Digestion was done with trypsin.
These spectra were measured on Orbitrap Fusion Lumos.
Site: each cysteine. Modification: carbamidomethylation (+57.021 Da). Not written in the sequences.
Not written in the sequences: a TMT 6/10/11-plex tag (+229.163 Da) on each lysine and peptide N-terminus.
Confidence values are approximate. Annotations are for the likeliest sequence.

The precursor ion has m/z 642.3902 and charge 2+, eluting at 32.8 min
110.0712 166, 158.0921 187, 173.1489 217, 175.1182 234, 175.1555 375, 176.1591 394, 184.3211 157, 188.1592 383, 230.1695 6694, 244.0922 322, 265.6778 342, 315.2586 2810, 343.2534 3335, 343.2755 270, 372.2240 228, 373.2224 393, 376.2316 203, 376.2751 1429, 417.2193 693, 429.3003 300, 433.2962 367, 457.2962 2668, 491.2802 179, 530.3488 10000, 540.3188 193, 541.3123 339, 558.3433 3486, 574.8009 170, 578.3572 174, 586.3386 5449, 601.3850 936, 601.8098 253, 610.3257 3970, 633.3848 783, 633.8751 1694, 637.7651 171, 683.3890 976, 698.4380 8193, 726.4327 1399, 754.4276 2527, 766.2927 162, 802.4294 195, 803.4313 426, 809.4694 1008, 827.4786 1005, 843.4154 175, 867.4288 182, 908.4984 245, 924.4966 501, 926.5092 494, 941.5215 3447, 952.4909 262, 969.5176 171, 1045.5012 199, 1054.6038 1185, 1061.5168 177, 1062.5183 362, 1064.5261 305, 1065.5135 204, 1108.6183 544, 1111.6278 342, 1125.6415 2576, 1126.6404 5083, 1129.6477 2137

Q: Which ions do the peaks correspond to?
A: y1 +K at 376.28 | y2 +G at 433.30 | y3 +P at 530.35 | y4 +A at 601.39 | y5 +P at 698.44 | y6 +E at 827.48 | y7 +N at 941.52 | b1 +I at 343.25 | b2 +N at 457.30 | b3 +E at 586.34 | b4 +P at 683.39 | b5 +A at 754.43 | b7 +PG at 908.50 | y6-18 at 809.47 | y7-17 at 924.50 | a1 at 315.26 | a2 at 429.30 | a3 at 558.34 | a5 at 726.43 | precursor-18^2 at 633.38 | precursor-17^2 at 633.88 | internal NE at 244.09 | cleaved tag at 230.17

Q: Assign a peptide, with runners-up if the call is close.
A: INEPAPGK
Confidence: 0.99

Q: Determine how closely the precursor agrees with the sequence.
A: We calculate m/z 642.3898, so the error is +0.6 ppm.